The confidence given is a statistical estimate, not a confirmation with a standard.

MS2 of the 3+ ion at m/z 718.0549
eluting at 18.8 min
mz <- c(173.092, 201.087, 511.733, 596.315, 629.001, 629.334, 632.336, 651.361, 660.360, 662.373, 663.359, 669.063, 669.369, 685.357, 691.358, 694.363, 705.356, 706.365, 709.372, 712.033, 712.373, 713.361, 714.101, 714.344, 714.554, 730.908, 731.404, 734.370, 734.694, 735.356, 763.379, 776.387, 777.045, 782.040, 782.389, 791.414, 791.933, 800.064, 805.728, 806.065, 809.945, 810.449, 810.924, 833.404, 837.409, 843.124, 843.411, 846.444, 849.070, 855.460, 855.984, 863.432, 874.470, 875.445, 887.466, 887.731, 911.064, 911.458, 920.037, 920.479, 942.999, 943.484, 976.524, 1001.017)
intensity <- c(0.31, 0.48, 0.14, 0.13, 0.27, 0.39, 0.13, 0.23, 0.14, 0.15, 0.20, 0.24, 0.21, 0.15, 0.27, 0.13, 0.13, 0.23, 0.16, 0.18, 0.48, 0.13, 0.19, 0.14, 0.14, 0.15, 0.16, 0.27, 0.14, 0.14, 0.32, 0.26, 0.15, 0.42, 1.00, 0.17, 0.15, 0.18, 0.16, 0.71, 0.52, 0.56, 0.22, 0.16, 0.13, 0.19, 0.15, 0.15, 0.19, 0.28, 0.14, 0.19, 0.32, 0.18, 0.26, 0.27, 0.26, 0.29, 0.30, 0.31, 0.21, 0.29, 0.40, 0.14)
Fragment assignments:
a2: 173.09
b2: 201.09
y11-18^2: 651.36
y12-17^2: 709.37
parent-18^3: 712.03
parent-17^3: 712.37
y6: 735.36
y13^2: 791.41
b7: 833.40
y14^2: 855.46
y7: 863.43
b8-18: 943.48
y8: 976.52
Sequence: AEIEKFDKSKLKKTETQE
Reliability: strong
Modified residues: none; Precursor mass error: +0.3 ppm; Bond coverage: 7 of 17; Precursor neutral mass: 2151.143 Da; Residues the ladder does not order: A1-E2, I3-E4, F6-D7, K8-K10, K13-E18

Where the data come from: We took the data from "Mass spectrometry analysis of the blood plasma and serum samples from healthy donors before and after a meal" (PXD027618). The sample was sourced from Homo sapiens. Conditions of this sample: material: blood serum; clinical group: healthy; extract: endogenous peptides (below 10 kDa ultrafiltrate, C18 desalted). The experiment did not involve protease digestion of the sample. Measurements were performed with Q Exactive HF as the instrument.